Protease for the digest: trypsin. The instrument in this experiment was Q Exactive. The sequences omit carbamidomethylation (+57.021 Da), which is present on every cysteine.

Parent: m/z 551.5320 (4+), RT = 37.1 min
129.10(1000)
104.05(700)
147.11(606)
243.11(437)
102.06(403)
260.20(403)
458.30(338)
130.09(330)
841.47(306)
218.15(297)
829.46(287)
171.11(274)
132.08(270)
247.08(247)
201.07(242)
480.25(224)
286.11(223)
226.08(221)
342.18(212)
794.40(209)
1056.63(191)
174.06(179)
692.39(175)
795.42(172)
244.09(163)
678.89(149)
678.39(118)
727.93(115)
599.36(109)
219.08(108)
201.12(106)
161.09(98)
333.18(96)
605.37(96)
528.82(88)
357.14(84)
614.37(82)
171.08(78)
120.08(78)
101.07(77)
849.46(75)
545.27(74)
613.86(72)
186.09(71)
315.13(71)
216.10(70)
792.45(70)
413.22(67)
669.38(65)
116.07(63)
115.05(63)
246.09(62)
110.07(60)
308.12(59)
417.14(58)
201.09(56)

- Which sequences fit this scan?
  MDSTANEVEAVKVHSFPTLK
Reliability: high
Close rivals: none in contention

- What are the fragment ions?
  147.11 (y1) | 260.20 (y2) | 458.30 (y4) | 605.37 (y5) | 692.39 (y6) | 829.46 (y7) | 1056.63 (y9) | 528.82 (y9(2+)) | 613.86 (y11(2+)) | 678.39 (y12(2+)) | 727.93 (y13(2+)) | 792.45 (y14(2+)) | 849.46 (y15(2+)) | 247.08 (b2) | 129.10 (y1-H2O) | 130.09 (y1-NH3) | 669.38 (y12-H2O(2+)) | 417.14 (b4-H2O) | 219.08 (a2) | 171.11 (internal AV) | 186.09 (internal AN) | 201.09 (internal EA) | 216.10 (internal NE-CO) | 226.08 (internal NE-H2O) | 244.09 (internal NE) | 315.13 (internal ANE) | 102.06 (immonium E) | 104.05 (immonium M) | 110.07 (immonium H) | 120.08 (immonium F)